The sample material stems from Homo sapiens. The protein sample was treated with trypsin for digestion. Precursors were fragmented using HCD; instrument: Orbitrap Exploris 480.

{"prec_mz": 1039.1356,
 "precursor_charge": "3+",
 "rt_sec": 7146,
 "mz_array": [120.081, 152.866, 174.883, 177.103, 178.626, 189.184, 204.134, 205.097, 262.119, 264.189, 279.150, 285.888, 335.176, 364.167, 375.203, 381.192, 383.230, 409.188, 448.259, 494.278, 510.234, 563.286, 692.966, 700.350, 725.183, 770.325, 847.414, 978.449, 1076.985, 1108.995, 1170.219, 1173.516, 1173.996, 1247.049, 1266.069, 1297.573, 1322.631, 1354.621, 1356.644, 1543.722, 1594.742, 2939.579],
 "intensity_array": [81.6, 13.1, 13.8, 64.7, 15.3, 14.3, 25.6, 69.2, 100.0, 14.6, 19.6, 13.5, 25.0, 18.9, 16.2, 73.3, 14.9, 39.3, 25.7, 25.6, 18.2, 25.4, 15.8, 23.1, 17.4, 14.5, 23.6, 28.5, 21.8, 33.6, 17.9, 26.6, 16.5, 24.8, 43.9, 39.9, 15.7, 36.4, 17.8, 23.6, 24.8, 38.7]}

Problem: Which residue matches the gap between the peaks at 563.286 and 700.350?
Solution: Between the peaks lies a gap of 137.064, matching histidine (H), for which the residue mass is 137.059.

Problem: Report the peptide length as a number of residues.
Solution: Peptide length = 27 residues.

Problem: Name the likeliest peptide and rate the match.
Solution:
* GFGFITFEDEQSVDQAVNM(ox)HFHDIMGK (0.99)

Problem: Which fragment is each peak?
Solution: {"262.119": "b3+", "120.081": "F immonium", "381.192": "a4+", "205.097": "b2+", "177.103": "a2+", "1297.573": "y22++", "409.188": "b4+", "1108.995": "y19++", "978.449": "y17-NH3++", "1173.516": "y20++", "448.259": "y4+", "204.134": "y2+", "563.286": "y5+", "335.176": "y3+", "1594.742": "y14-CH4SO+", "1247.049": "y21++", "1543.722": "y13+", "847.414": "y7+", "700.350": "y6+", "1076.985": "y19-CH4SO++"}

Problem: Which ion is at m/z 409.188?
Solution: Peak at m/z 409.188, assigned b4+: the first 4 residues (GFGF), charge 1+.